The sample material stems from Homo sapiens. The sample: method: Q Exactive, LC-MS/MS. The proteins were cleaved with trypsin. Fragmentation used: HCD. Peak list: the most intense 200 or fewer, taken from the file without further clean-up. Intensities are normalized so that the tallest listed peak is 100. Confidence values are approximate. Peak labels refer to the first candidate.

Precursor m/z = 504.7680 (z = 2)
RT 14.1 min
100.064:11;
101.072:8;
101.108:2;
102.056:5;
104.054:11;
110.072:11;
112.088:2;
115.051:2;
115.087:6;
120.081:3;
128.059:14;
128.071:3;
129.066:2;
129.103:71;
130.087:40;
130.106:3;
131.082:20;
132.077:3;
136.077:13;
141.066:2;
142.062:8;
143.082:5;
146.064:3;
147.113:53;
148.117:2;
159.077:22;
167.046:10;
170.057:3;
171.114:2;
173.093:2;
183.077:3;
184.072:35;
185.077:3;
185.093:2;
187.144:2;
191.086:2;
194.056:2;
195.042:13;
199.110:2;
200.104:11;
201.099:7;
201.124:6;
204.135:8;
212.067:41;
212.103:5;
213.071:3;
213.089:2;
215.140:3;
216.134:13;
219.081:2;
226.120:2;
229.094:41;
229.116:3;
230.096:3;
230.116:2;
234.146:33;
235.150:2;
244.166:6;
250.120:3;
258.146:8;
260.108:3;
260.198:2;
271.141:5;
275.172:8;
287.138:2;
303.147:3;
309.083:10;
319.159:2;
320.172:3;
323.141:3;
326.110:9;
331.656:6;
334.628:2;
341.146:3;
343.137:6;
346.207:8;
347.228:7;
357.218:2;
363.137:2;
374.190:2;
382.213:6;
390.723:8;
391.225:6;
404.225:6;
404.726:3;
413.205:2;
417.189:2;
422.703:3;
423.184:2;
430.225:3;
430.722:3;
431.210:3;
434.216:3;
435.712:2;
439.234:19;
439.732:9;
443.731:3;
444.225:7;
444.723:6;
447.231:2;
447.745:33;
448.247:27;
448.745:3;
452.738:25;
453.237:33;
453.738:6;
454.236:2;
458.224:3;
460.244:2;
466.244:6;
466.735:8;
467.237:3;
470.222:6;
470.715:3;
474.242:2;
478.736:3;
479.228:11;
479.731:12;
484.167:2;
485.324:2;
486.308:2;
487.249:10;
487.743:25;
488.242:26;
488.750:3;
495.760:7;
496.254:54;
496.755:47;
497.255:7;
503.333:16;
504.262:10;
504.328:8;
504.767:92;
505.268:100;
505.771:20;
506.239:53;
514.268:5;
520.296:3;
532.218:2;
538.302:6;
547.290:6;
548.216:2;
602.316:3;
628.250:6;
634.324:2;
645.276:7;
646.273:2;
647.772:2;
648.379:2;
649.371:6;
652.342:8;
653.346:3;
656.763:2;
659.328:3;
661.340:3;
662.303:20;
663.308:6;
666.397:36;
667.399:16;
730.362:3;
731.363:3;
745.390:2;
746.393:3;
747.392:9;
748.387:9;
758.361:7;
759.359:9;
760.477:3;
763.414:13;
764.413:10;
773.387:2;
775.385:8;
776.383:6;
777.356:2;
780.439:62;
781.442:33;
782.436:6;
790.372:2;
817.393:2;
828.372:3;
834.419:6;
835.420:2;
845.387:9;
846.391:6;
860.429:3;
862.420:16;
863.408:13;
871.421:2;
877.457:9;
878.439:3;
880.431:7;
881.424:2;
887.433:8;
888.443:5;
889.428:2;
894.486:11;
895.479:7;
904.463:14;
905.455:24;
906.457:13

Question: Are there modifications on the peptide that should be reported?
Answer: The answer is no.

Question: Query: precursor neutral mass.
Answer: Using (m/z − 1.00728) × 2, the mass is 1007.521 Da.

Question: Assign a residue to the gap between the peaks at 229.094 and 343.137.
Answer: The spacing comes out at 114.043. That corresponds to asparagine (N), residue mass 114.043.

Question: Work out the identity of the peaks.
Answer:
mz,ion
147.113,y(1) +K
234.146,y(2) +S
347.228,y(3) +I
666.397,y(5) +YR
780.439,y(6) +N
390.723,y(6)^2+
894.486,y(7) +N
447.745,y(7)^2+
229.094,b(2) +NN
343.137,b(3) +N
662.303,b(5) +YR
331.656,b(5)^2+
775.385,b(6) +I
862.420,b(7) +S
129.103,y(1)-H2O
130.087,y(1)-NH3
216.134,y(2)-H2O
485.324,y(4)-H2O
486.308,y(4)-NH3
648.379,y(5)-H2O
649.371,y(5)-NH3
763.414,y(6)-NH3
382.213,y(6)-NH3^2+
877.457,y(7)-NH3
439.234,y(7)-NH3^2+
212.067,b(2)-NH3
326.110,b(3)-NH3
645.276,b(5)-NH3
323.141,b(5)-NH3^2+
758.361,b(6)-NH3
845.387,b(7)-NH3
201.099,a(2)
747.392,a(6)
495.760,prec-H2O^2+
496.254,prec-NH3^2+
504.767,prec^2+
201.124,internal IS
320.172,internal YR
434.216,internal NYR
101.108,immonium K
112.088,immonium R-NH3
136.077,immonium Y
130.106,y(1)-H2O isotope
148.117,y(1) isotope
213.071,b(2)-NH3 isotope
230.096,b(2) isotope
235.150,y(2) isotope
391.225,y(6)^2+ isotope
439.732,y(7)-NH3^2+ isotope
448.247,y(7)^2+ isotope
448.745,y(7)^2+ 2nd isotope
496.755,prec-NH3^2+ isotope
497.255,prec-NH3^2+ 2nd isotope
505.268,prec^2+ isotope
505.771,prec^2+ 2nd isotope
646.273,b(5)-NH3 isotope
663.308,b(5) isotope
667.399,y(5) isotope
764.413,y(6)-NH3 isotope
776.383,b(6) isotope
781.442,y(6) isotope
846.391,b(7)-NH3 isotope

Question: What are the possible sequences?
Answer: NNNYRISK
Assignment confidence: 99%
Also possible: none close

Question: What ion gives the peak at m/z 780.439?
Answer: m/z 780.439: y(6), the last 6 residues (NYRISK), charge 1+.

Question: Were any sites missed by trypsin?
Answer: 1, after R5.